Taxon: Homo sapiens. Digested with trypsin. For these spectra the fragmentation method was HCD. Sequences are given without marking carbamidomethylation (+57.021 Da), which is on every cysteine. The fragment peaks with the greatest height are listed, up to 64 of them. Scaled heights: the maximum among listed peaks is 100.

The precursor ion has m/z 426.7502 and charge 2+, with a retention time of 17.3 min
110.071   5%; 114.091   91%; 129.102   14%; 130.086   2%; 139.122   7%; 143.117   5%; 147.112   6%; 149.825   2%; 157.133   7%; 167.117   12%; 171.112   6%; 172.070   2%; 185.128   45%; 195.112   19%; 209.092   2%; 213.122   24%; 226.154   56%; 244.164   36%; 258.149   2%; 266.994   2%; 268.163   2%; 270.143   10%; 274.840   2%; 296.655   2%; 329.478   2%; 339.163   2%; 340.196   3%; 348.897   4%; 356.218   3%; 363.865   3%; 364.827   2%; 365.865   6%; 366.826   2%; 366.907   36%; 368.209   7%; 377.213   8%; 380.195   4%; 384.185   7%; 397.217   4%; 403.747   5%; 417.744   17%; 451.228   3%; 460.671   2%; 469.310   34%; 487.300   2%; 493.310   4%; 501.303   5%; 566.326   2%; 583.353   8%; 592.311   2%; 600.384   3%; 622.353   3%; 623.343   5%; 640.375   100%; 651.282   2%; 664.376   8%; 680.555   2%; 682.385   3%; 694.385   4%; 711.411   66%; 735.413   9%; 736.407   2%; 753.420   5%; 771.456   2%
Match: [+42.0106]-VAGNPKPK (confidence 0.99)
PTMs: acetylation on the N-terminus | Explained intensity: 75% | Backbone bonds with an ion: 6 of 7 | Source protein: Palladin (PALLD, Q8WX93) | Protein's organism: Homo sapiens
What each peak is:
| m/z | ion |
|---|---|
| 114.09 | a1 |
| 129.10 | y1-H2O |
| 130.09 | y1-NH3 |
| 147.11 | y1 |
| 172.07 | internal GN |
| 185.13 | a2 |
| 195.11 | b2-H2O |
| 213.12 | b2 |
| 226.15 | y2-H2O |
| 244.16 | y2 |
| 270.14 | b3 |
| 296.66 | b6-NH3 2+ |
| 340.20 | internal NPK |
| 384.19 | b4 |
| 397.22 | internal GNPK |
| 417.74 | prec-H2O 2+ |
| 469.31 | y4 |
| 566.33 | y5-NH3 |
| 583.35 | y5 |
| 592.31 | b6-NH3 |
| 623.34 | y6-NH3 |
| 640.38 | y6 |
| 694.39 | y7-NH3 |
| 711.41 | y7 |